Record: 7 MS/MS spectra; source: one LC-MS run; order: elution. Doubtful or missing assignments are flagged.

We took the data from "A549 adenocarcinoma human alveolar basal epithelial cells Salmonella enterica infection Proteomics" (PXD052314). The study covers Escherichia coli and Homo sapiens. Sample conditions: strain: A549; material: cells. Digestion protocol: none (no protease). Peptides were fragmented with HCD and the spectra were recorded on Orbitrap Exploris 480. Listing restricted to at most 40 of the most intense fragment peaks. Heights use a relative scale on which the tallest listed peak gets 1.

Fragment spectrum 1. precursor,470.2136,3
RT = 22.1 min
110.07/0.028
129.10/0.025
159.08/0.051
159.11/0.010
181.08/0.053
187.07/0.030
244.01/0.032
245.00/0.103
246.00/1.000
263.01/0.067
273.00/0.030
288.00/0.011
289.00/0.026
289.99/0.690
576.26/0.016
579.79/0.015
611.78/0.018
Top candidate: DAASYQRLNSHM(ox) - possible
Precursor neutral mass: 1407.619 Da
Peak assignments: 576.26: y9^2, 611.78: y10^2, 187.07: b2, 579.79: y10-CH4SO^2, 159.08: a2, 110.07: immonium H

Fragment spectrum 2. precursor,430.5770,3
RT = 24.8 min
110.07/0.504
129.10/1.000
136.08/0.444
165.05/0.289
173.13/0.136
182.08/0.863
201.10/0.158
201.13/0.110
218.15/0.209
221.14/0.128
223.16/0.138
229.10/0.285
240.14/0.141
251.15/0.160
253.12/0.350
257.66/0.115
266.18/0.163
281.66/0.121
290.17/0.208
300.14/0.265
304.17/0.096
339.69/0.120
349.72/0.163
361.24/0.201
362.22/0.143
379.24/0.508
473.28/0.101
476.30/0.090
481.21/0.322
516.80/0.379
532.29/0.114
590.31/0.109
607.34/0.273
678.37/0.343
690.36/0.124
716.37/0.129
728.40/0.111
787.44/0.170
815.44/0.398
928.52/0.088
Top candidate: GSLSTGGRVSAVKA - probable
Precursor neutral mass: 1288.709 Da
Stretches of unproven order: G1-L3, T5-R8, S10-V12, K13-A14
Peak assignments: 218.15: y2, 473.28: y10^2, 516.80: y11^2, 716.37: b8, 815.44: b9, 201.13: y2-NH3, 928.52: y10-NH3, 240.14: b3-H2O, 787.44: a9

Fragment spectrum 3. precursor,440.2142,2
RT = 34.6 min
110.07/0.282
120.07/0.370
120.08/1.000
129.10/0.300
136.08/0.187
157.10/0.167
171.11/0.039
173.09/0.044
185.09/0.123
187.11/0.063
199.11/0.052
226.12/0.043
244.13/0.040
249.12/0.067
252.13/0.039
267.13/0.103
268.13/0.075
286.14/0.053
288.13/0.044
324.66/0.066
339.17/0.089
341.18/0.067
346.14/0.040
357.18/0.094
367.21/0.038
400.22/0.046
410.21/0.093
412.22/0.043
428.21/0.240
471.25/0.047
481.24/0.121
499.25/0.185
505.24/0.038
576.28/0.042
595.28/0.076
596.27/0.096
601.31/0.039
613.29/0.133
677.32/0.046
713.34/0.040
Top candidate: SPTAAANFT - confident
Precursor neutral mass: 878.414 Da
Stretches of unproven order: S1-P2
Peak assignments: 120.07: y1, 267.13: y2, 185.09: b2, 286.14: b3, 357.18: b4, 428.21: b5, 499.25: b6, 613.29: b7, 249.12: y2-H2O, 505.24: y5-H2O, 576.28: y6-H2O, 677.32: y7-H2O, 268.13: b3-H2O, 339.17: b4-H2O, 410.21: b5-H2O, 481.24: b6-H2O, 595.28: b7-H2O, 596.27: b7-NH3, 157.10: a2, 400.22: a5, 471.25: a6, 171.11: int. PT-CO, 173.09: int. TA, 199.11: int. PT, 226.12: int. TAA-H2O, 244.13: int. TAA, 341.18: int. PTAA, 412.22: int. PTAAA, 120.08: immonium F

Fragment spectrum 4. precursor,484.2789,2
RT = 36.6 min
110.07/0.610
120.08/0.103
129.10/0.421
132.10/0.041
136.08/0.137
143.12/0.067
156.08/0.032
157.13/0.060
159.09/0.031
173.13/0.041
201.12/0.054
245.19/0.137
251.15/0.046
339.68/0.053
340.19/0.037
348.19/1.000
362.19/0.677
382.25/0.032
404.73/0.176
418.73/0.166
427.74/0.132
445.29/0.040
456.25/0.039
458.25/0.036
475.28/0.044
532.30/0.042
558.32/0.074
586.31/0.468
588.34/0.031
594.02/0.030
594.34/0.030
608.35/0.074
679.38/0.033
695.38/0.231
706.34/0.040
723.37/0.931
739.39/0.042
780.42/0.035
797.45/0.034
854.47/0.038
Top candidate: AVRMQHLI - probable
Precursor neutral mass: 966.543 Da
Stretches of unproven order: A1-V2, R3-M4
Peak assignments: 132.10: y1, 245.19: y2, 382.25: y3, 797.45: y6, 458.25: b4, 586.31: b5, 723.37: b6, 362.19: b6^2, 418.73: b7^2, 780.42: y6-NH3, 706.34: b6-NH3, 143.12: a2, 558.32: a5, 695.38: a6, 251.15: int. HL, 110.07: immonium H

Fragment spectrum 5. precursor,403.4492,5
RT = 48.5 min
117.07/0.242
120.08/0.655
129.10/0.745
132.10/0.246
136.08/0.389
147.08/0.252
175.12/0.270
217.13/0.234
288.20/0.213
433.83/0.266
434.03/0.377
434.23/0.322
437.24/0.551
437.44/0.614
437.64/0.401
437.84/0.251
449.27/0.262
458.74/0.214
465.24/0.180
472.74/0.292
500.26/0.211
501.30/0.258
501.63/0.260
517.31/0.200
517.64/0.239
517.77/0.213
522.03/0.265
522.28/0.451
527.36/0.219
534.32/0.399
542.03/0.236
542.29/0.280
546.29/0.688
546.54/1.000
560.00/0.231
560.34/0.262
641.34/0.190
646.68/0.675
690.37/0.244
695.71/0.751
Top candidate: KVGANERKRKRRTTISI - possible
Precursor neutral mass: 2012.210 Da
Peak assignments: 132.10: y1, 534.32: y5

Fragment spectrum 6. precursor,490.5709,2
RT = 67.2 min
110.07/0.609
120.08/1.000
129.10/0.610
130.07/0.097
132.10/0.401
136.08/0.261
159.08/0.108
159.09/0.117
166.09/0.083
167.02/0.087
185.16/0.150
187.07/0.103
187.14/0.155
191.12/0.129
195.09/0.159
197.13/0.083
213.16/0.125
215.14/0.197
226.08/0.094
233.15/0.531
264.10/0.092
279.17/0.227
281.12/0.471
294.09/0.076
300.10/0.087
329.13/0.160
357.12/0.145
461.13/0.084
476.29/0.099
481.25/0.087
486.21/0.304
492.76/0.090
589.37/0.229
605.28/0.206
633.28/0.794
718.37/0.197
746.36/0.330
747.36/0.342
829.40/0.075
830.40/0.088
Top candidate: unassigned
Precursor neutral mass: 979.127 Da

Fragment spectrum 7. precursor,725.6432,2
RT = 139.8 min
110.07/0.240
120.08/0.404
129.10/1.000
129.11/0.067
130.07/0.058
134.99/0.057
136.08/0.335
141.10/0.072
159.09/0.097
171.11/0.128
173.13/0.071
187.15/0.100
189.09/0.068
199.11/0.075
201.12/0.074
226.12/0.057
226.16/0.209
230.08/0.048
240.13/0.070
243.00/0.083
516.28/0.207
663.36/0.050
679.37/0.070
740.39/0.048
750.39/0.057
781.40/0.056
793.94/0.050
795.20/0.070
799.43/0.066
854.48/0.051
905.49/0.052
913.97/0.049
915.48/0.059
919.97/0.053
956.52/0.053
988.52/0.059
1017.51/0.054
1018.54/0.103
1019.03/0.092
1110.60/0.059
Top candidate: no reliable match
Precursor neutral mass: 1449.272 Da